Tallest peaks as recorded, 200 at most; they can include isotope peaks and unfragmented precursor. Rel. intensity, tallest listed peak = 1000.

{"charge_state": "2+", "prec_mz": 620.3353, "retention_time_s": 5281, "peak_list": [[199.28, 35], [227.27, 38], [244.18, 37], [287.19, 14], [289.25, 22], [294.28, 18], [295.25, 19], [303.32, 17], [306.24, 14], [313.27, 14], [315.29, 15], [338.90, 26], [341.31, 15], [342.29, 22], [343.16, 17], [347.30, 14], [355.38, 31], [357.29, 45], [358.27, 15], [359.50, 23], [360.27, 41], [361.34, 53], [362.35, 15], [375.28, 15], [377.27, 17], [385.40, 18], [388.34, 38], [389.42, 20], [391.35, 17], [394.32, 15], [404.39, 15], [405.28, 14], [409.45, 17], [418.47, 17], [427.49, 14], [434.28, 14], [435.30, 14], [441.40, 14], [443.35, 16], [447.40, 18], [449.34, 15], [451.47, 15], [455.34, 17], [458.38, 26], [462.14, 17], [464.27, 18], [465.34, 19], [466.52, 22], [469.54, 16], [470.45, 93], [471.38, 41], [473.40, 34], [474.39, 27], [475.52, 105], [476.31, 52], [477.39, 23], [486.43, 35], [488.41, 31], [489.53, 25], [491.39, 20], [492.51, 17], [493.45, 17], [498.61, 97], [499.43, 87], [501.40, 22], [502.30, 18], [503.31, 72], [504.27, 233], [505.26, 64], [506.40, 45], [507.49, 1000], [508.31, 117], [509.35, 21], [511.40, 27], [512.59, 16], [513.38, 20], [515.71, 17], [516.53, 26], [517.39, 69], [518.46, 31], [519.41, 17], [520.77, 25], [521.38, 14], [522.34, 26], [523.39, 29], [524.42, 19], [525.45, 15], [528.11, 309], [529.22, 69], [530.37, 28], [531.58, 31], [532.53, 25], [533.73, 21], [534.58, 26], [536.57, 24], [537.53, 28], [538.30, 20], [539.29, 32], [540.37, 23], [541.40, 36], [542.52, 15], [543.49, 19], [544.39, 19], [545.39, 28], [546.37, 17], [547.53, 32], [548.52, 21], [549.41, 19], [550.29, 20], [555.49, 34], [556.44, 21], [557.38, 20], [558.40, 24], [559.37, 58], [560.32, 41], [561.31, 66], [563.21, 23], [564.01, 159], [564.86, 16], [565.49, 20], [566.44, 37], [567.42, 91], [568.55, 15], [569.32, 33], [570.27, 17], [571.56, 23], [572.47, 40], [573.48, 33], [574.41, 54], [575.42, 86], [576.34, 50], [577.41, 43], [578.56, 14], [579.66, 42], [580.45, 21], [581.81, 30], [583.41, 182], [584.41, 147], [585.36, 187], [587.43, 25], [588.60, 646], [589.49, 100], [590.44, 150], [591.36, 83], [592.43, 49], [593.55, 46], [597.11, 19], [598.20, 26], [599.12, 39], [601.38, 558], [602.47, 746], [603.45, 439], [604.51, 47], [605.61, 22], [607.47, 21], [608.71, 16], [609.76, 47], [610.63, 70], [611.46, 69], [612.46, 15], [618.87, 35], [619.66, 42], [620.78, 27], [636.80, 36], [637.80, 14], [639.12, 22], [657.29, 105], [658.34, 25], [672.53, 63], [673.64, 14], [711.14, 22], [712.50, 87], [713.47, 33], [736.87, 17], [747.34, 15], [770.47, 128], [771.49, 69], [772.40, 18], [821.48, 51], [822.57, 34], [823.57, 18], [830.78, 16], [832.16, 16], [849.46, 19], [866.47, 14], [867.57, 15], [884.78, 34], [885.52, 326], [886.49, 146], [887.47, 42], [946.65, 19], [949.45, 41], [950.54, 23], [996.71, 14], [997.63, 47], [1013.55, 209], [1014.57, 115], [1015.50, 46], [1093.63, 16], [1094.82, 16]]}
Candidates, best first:
* LIKDLESM[Oxidation]FK (prob. 99%)
Modifications: oxidation on M8
Molecular formula: C56H94N12O17S
Monoisotopic mass: 1238.6581 Da
Error: -1.6 ppm
Share of listed intensity explained: 27%
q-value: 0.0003
From protein: EF-hand domain-containing protein D1 (EFHD1, Q9BUP0)
Position in protein: 91-100
Annotation: 528.11 (y4+), 657.29 (y5+), 770.47 (y6+), 885.52 (y7+), 1013.55 (y8+), 507.49 (y8++), 564.01 (y9++), 227.27 (b2+), 355.38 (b3+), 470.45 (b4+), 583.41 (b5+), 712.50 (b6+), 566.44 (b5-NH3+), 199.28 (a2+), 529.22 (y4+ isotope), 658.34 (y5+ isotope), 713.47 (b6+ isotope), 886.49 (y7+ isotope), 1014.57 (y8+ isotope)

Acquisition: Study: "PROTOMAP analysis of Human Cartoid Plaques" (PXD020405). Sample source (organism): Homo sapiens. Recorded for this sample: material: carotid atherosclerotic plaque tissue; clinical group: carotid atherosclerosis; method: SDS-PAGE in-gel tryptic digest, label-free LC-MS/MS; fraction: gel band 17. The digestion used trypsin. Fragmentation used: CID. Fragments were measured at unit resolution, so match them within 0.5 m/z.